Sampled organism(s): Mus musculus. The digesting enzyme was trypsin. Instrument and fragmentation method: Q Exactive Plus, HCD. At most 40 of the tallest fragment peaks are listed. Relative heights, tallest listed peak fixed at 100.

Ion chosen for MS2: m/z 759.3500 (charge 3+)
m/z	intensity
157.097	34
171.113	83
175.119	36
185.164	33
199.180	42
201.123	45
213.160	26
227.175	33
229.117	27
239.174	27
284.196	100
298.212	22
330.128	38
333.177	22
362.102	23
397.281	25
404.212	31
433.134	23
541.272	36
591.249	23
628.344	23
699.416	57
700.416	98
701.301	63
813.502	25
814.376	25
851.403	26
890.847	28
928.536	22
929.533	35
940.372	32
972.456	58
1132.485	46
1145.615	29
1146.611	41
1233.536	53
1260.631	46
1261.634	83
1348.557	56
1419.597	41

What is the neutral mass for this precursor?
Evaluating 3 × (m/z − 1.00728) gives 2275.028 Da.

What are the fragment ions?
y3 +ADK = 333.18 | y4 +A = 404.21 | y5 +H = 541.27 | y6 +C(cam) = 701.30 | y7 +I = 814.38 | y9 +GT = 972.46 | y10 +C(cam) = 1132.49 | y11 +T = 1233.54 | y12 +D = 1348.56 | y13 +A = 1419.60 | y16^2+ +DDM = 890.85 | y17^2+ +V = 940.37 | b2 +VA = 171.11 | b3 +I = 284.20 | b4 +L = 397.28 | internal-LV-28 = 185.16 | internal-IL-28 = 199.18 | internal-LV = 213.16 | internal-IL = 227.18 | internal-AIL = 298.21 | internal-VDD = 330.13 | internal-DDM = 362.10

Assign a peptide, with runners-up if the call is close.
VAILVDDMADTC(cam)GTIC(cam)HAADK
ID confidence: 0.99

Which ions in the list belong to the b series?
b2, b3 and b4.

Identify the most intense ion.
The ion b3 gives the peak at m/z 284.196; it corresponds to the first 3 residues (VAI), charge 1+.